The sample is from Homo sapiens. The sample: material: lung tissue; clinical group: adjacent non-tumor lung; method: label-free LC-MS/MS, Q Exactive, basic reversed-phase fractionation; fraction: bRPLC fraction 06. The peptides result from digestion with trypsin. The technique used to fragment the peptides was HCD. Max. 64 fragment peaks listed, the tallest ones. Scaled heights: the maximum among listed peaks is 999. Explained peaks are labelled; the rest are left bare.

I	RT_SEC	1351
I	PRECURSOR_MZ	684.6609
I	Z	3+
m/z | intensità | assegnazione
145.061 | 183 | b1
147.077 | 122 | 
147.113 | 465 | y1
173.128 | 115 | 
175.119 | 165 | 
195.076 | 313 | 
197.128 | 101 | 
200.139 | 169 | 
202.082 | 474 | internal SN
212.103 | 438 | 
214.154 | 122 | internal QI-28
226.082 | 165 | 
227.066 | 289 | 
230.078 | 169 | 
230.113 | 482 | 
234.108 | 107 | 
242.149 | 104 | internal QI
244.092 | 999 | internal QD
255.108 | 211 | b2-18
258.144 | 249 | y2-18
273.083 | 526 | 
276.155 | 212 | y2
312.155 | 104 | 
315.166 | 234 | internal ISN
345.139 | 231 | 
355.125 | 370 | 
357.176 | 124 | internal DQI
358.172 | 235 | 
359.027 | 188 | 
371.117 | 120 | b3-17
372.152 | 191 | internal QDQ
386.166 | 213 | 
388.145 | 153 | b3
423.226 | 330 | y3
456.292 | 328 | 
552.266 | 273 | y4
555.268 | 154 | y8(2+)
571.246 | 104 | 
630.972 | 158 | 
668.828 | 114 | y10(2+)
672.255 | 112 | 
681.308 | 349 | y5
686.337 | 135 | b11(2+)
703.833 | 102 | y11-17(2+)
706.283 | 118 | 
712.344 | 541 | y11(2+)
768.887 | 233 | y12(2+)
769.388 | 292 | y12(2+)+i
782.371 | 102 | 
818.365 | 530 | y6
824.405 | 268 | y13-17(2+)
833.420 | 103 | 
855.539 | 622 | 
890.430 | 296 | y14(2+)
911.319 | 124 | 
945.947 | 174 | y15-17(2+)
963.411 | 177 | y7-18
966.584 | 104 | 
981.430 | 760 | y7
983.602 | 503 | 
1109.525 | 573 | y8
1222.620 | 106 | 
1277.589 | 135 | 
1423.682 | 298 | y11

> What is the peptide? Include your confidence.
[Carbamyl]-TQDQISNIKYHEEFEK
Probability correct: 0.99

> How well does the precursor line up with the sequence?
The m/z should be 684.6605 in theory, so the error is +0.6 ppm.

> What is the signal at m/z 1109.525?
The m/z 1109.525 peak is y8, meaning the last 8 residues (KYHEEFEK), charge 1+.

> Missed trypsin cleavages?
The enzyme failed to cut after K9, giving a count of 1.